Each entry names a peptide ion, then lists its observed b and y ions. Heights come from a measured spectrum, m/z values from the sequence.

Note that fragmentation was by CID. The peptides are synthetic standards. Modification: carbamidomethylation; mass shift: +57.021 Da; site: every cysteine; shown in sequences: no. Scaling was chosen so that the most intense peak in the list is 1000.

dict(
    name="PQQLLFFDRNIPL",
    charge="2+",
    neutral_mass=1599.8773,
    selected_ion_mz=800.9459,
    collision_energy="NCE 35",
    mz=np.array([1372.737, 686.872, 630.330, 1021.547, 874.478, 727.410, 612.383, 735.399, 1134.631, 229.155, 354.177, 580.345, 989.509, 1375.773, 573.309, 467.261, 1247.715, 1259.653, 688.390, 1145.610]),
    rel=np.array([1000, 850, 520, 200, 160, 150, 90, 90, 90, 80, 70, 70, 70, 70, 60, 50, 50, 50, 30, 20]),
    annotation=["b11", "b11++", "b10++", "y8", "y7", "y6", "y5", "b12++", "y9", "y2", "b3", "b5", "b8", "y11", "b9++", "b4", "y10", "b10", "y11++", "b9"]
)

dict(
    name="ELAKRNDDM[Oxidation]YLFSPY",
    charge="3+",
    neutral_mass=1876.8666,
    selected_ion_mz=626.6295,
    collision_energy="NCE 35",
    mz=np.array([800.377, 279.134, 756.861, 366.166, 683.327, 782.859, 545.253]),
    rel=np.array([1000, 200, 140, 60, 30, 30, 10]),
    annotation=["b13++", "y2", "b12++", "y3", "b11++", "y12++", "b9++"]
)

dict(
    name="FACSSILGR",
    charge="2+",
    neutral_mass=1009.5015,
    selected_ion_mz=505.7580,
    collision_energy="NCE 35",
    mz=np.array([396.705, 792.403, 632.373, 379.143, 219.113, 545.341, 345.224, 232.140, 458.309, 779.376, 863.440, 432.224, 466.175, 553.208, 175.119, 666.292, 836.397, 316.690, 229.658]),
    rel=np.array([1000, 880, 550, 320, 250, 250, 220, 180, 160, 110, 100, 90, 80, 60, 50, 40, 30, 20, 10]),
    annotation=["y7++", "y7", "y6", "b3", "b2", "y5", "y3", "y2", "y4", "b7", "y8", "y8++", "b4", "b5", "y1", "b6", "b8", "y6++", "y4++"]
)

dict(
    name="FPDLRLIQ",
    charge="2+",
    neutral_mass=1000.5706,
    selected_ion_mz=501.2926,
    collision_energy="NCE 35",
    mz=np.array([427.758, 757.457, 855.509, 428.258, 473.239, 854.509, 642.430, 245.128, 529.346, 742.425, 147.076, 360.155, 629.341, 260.160, 373.245, 379.232]),
    rel=np.array([1000, 530, 520, 440, 160, 130, 100, 90, 90, 90, 80, 70, 60, 50, 20, 20]),
    annotation=["y7++", "y6", "b7", "b7++", "b4", "y7", "y5", "b2", "y4", "b6", "y1", "b3", "b5", "y2", "y3", "y6++"]
)

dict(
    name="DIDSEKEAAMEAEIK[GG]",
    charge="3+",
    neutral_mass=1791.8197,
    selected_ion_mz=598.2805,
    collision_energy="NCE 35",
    mz=np.array([766.843, 782.862, 710.301, 261.156, 574.320, 374.240, 560.220, 645.780, 610.261, 545.740, 703.362, 959.432, 480.219, 503.282, 834.403, 417.705, 229.118, 725.348, 444.701, 888.395, 839.404, 1090.472, 688.315, 817.357, 344.145, 352.185, 453.223, 488.742, 553.263, 617.311, 681.832, 431.177, 905.440, 287.663, 409.182, 1219.515, 1419.594]),
    rel=np.array([1000, 510, 480, 420, 310, 270, 200, 190, 180, 160, 160, 140, 130, 110, 110, 90, 80, 80, 60, 60, 50, 50, 40, 40, 30, 30, 30, 30, 30, 30, 30, 20, 20, 10, 10, 10, 10]),
    annotation=["b14++", "y13++", "b13++", "y1", "y4", "y2", "b5", "b12++", "b11++", "b10++", "y5", "b9", "b9++", "y3", "y6", "y6++", "b2", "y12++", "b8++", "b8", "y14++", "b10", "b6", "b7", "b3", "y5++", "y7++", "y8++", "y9++", "y10++", "y11++", "b4", "y7", "y4++", "b7++", "b11", "b13"]
)

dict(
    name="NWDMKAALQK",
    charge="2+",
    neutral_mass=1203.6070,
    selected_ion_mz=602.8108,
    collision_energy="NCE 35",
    mz=np.array([904.492, 545.789, 789.465, 530.330, 658.425, 301.130, 416.156, 1058.509, 459.293, 452.750, 547.197, 930.450, 529.758, 817.366, 388.255, 275.171, 395.236, 746.329, 409.187, 675.292, 265.668, 465.729, 338.150]),
    rel=np.array([1000, 710, 460, 450, 310, 260, 260, 230, 180, 160, 150, 130, 120, 110, 90, 60, 60, 60, 30, 30, 20, 20, 10]),
    annotation=["y8", "y9++", "y7", "y5", "y6", "b2", "b3", "b9", "y4", "y8++", "b4", "b8", "b9++", "b7", "y3", "y2", "y7++", "b6", "b7++", "b5", "y5++", "b8++", "b5++"]
)

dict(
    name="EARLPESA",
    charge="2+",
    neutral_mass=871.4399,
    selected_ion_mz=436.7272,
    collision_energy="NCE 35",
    mz=np.array([177.087, 392.203, 696.367, 403.182, 470.272, 357.188, 201.087, 516.266, 743.405, 336.687, 672.367, 783.400, 372.206, 567.325, 306.130, 348.687]),
    rel=np.array([1000, 971, 427, 397, 162, 103, 88, 88, 88, 74, 74, 74, 44, 44, 29, 29]),
    annotation=["y2", "b7++", "b6", "y4", "b4", "b3", "b2", "y5", "y7", "y6++", "y6", "b7", "y7++", "b5", "y3", "b6++"]
)

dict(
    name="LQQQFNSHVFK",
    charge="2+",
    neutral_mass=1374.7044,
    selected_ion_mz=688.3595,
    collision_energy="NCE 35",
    mz=np.array([1134.569, 878.452, 1006.510, 1082.538, 567.788, 731.383, 294.181, 617.341, 242.150, 1229.606, 530.309, 631.817, 983.469, 393.250, 370.208, 645.336, 615.307, 498.267, 846.410, 541.773, 759.378, 492.238, 503.759]),
    rel=np.array([1000, 700, 614, 543, 529, 500, 329, 286, 271, 271, 243, 186, 186, 171, 157, 143, 114, 100, 86, 71, 57, 29, 14]),
    annotation=["y9", "y7", "y8", "b9", "y9++", "y6", "y2", "y5", "b2", "b10", "y4", "y10++", "b8", "y3", "b3", "b5", "b10++", "b4", "b7", "b9++", "b6", "b8++", "y8++"]
)

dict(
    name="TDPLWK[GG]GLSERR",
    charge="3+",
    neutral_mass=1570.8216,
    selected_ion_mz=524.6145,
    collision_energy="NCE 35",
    mz=np.array([678.381, 217.082, 573.312, 480.273, 629.854, 513.274, 735.894]),
    rel=np.array([1000, 56, 56, 22, 22, 11, 11]),
    annotation=["y10++", "b2", "y8++", "y7++", "y9++", "b8++", "y11++"]
)

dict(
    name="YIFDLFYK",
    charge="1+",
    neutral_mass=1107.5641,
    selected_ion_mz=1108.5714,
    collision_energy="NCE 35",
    mz=np.array([570.329, 962.466, 832.424, 799.403, 457.245, 539.250, 652.334, 685.356, 424.223, 945.508]),
    rel=np.array([1000, 1000, 980, 850, 810, 800, 580, 460, 430, 160]),
    annotation=["y4", "b7", "y6", "b6", "y3", "b4", "b5", "y5", "b3", "y7"]
)